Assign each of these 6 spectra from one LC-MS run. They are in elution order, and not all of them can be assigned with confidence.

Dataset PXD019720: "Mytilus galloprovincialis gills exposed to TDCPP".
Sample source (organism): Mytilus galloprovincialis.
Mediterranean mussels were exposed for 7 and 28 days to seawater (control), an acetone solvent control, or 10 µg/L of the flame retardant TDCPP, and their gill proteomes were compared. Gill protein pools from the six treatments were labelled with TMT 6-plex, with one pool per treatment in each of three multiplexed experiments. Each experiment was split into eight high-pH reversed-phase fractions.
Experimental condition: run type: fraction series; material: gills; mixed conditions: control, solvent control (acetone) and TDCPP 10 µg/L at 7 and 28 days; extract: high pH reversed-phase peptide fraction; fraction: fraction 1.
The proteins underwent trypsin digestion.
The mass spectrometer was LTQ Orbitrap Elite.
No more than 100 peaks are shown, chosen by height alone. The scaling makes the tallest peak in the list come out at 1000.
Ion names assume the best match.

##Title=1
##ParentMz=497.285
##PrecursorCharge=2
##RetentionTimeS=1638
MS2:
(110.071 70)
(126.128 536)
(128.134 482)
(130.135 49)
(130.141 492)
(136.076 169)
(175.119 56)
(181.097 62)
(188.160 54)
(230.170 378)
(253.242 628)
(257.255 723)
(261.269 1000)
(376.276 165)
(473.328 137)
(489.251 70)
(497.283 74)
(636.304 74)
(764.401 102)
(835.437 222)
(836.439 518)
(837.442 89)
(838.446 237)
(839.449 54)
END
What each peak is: nothing assigned
Peptide candidates: unknown

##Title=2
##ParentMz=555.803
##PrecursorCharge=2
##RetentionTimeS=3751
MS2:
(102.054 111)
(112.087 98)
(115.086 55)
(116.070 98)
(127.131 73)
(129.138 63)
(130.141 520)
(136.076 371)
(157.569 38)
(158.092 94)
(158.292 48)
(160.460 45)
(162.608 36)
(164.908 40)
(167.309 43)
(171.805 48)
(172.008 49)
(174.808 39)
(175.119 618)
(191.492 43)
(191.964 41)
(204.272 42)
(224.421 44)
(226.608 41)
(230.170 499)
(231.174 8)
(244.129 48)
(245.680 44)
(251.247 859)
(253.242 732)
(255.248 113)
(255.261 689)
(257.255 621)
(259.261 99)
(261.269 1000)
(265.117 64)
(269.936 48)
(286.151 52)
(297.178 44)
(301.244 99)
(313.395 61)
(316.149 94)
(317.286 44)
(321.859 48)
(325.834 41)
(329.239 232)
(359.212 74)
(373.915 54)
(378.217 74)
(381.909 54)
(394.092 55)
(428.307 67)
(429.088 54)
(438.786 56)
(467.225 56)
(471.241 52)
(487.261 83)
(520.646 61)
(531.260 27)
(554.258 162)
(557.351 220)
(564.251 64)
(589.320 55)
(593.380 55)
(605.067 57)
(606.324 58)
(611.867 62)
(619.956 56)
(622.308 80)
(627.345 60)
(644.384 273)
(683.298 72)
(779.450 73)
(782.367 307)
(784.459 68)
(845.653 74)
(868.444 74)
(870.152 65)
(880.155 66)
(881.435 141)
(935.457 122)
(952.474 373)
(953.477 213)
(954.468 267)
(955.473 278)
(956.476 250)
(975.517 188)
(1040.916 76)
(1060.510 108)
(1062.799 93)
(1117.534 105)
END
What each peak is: nothing assigned
Peptide candidates: none found

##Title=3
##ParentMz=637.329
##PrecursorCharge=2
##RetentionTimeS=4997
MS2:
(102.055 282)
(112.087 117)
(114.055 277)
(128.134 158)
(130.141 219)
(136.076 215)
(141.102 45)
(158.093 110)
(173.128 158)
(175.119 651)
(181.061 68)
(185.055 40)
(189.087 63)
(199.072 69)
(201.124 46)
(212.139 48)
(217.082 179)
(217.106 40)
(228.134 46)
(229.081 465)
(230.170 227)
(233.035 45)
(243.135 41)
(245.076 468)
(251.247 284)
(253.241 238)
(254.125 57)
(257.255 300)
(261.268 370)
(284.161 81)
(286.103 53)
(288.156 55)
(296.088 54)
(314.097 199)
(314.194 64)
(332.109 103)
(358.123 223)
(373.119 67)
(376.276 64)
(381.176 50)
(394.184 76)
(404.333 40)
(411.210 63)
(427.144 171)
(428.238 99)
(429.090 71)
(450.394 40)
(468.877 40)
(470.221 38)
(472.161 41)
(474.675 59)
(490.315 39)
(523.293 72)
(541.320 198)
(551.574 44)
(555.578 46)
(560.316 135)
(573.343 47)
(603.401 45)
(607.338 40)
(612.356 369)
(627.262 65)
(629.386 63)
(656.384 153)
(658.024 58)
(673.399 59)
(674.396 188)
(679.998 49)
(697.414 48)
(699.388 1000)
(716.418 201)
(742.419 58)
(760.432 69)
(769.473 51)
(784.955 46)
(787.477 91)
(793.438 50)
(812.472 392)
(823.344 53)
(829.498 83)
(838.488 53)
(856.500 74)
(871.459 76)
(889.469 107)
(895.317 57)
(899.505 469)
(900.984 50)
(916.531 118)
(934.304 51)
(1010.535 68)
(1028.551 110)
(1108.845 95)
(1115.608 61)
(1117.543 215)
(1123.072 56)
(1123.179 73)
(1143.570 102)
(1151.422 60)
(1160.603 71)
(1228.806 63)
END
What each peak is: {"699.388": "y6-NH3", "175.119": "y1", "899.505": "y8-NH3", "245.076": "internal DE", "229.081": "b2", "812.472": "y7-NH3", "612.356": "y5-NH3", "102.055": "Imm-E", "114.055": "b1", "358.123": "b3", "130.141": "reporter ion", "716.418": "y6", "314.097": "internal DES-H2O", "541.320": "y4-NH3", "217.082": "internal ES", "427.144": "b4-H2O", "128.134": "reporter ion", "173.128": "internal SL-CO", "916.531": "y8", "112.087": "Imm-R-NH3", "1028.551": "y9-NH3", "158.093": "y1-NH3", "332.109": "internal DES", "1143.570": "y10-NH3", "428.238": "y3-NH3", "829.498": "y7", "523.293": "y9 2+", "1160.603": "y10", "199.072": "internal ES-H2O", "627.262": "b6-H2O", "314.194": "y2-NH3", "189.087": "internal ES-CO", "629.386": "y5", "288.156": "internal SLS", "201.124": "internal SL", "228.134": "internal LN"}
Peptide candidates: {"(ac)-ADESLSALNRR": "highly likely, 95%"}

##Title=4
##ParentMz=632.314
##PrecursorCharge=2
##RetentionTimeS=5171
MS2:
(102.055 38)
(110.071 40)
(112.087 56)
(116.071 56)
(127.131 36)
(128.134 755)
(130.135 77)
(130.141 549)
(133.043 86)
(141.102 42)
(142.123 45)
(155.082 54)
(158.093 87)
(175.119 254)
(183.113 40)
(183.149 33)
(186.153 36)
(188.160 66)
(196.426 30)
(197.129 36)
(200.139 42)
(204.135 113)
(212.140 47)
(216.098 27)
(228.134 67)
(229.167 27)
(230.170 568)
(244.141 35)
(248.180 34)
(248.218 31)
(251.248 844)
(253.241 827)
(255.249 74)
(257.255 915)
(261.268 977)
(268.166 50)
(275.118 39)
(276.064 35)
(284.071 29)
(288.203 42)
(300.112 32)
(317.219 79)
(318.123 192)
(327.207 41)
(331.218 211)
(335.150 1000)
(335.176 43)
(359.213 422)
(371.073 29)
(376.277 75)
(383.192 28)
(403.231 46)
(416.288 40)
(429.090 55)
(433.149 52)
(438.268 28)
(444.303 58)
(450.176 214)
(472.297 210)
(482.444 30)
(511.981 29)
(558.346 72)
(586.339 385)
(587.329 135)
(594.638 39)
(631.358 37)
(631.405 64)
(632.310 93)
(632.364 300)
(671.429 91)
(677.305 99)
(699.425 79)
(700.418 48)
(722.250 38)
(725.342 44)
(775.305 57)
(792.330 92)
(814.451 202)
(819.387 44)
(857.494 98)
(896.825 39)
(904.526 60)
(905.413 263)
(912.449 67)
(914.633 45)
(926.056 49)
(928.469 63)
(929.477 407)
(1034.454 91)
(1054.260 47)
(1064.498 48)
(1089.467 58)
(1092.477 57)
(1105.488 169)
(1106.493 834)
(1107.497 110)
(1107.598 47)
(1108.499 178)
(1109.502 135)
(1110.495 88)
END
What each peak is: {"335.150": "y2", "128.134": "reporter ion", "230.170": "cleaved tag", "130.141": "reporter ion", "359.213": "b1", "929.477": "b6", "586.339": "b3", "905.413": "y7", "175.119": "y1", "450.176": "y3", "331.218": "a1", "472.297": "b2", "814.451": "b5", "318.123": "y2-NH3", "632.310": "prec 2+", "792.330": "y6", "158.093": "y1-NH3", "133.043": "Imm-C(cam)", "130.135": "reporter ion", "558.346": "a3", "912.449": "b6-NH3", "444.303": "a2", "775.305": "y6-NH3", "112.087": "Imm-R-NH3", "433.149": "y3-NH3", "102.055": "Imm-E", "127.131": "reporter ion"}
Peptide candidates: {"(tmt)-EINDLDC(cam)R": "about even, 55%", "(tmt)-EINLDDC(cam)R": "less likely, 15%"}
The peaks leave doubt about the order of one residue pair.

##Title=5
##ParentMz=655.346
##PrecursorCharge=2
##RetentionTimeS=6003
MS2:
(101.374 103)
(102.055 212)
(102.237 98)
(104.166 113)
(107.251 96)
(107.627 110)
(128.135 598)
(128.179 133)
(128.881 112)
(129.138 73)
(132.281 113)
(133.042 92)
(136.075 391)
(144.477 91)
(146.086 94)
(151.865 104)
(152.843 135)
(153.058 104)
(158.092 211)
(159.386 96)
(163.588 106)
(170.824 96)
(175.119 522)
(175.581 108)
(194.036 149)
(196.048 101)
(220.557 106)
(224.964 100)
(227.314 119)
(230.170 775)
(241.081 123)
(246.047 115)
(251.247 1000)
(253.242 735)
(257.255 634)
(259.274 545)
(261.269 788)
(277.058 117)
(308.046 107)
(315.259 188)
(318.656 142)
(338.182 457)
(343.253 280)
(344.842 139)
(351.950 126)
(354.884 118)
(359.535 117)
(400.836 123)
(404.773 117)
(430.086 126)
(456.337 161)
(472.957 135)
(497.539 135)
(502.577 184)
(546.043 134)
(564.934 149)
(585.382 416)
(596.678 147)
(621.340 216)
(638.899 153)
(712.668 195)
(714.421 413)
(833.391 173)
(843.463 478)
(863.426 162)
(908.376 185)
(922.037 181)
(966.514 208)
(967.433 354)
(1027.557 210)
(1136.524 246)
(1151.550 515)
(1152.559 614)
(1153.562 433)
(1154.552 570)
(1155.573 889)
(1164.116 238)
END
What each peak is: {"230.170": "cleaved tag", "128.135": "reporter ion", "175.119": "y1", "843.463": "b5", "338.182": "y2", "585.382": "b3", "714.421": "b4", "136.075": "Imm-Y", "967.433": "y7", "343.253": "b1", "102.055": "Imm-E", "158.092": "y1-NH3", "315.259": "a1", "456.337": "b2", "129.138": "reporter ion"}
Peptide candidates: {"(tmt)-ILEEEEYR": "highly likely, 90%"}

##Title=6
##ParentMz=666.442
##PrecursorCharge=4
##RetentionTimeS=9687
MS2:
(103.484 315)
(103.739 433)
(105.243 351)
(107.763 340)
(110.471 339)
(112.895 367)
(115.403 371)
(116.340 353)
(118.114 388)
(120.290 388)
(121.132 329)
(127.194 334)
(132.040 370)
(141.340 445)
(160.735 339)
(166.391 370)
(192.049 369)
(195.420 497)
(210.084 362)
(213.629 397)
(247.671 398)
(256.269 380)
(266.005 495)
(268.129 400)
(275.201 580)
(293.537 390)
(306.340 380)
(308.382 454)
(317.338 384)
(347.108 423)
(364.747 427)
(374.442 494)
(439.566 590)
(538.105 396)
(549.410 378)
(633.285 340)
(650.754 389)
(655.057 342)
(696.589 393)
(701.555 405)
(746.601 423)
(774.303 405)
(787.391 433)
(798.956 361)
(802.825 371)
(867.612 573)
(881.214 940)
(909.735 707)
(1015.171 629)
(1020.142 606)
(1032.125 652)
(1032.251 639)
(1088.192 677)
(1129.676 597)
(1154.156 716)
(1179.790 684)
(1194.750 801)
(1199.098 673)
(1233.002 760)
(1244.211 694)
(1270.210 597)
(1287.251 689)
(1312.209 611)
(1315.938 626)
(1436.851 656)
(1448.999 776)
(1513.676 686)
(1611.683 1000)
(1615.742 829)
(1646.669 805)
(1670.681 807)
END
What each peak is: nothing assigned
Peptide candidates: unassigned